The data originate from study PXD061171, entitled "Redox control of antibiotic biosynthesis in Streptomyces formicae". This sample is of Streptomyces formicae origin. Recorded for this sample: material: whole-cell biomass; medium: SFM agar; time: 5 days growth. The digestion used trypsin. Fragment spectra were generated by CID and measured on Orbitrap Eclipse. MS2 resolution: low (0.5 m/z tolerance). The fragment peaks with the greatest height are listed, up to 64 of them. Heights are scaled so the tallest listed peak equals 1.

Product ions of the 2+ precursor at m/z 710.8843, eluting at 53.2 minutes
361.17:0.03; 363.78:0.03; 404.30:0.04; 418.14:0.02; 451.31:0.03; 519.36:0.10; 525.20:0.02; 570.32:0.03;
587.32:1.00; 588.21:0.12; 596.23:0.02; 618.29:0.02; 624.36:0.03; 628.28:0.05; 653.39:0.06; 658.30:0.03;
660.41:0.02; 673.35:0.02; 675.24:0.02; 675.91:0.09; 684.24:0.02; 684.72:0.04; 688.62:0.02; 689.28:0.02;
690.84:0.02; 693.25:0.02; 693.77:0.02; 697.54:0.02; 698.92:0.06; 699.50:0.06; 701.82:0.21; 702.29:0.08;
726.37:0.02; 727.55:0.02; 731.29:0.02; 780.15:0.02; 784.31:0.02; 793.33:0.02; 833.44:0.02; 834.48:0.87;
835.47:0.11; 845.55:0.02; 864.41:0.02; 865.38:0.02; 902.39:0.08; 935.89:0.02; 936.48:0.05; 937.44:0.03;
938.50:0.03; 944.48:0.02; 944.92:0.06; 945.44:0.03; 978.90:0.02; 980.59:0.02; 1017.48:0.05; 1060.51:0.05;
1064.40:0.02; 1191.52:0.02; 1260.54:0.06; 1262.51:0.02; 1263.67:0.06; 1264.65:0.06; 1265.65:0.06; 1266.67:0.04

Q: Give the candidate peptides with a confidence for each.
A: [TMTpro]-VDVTDPESVR 99%

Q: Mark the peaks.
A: 587.32: y5; 834.48: b5; 701.82: p-H2O²⁺; 588.21: y5 isotope; 835.47: b5 isotope; 519.36: b2; 902.39: y8; 702.29: y6; 1017.48: y9; 1060.51: b7; 404.30: b1; 361.17: y3; 570.32: y5-NH3; 618.29: b3; 684.24: y6-H2O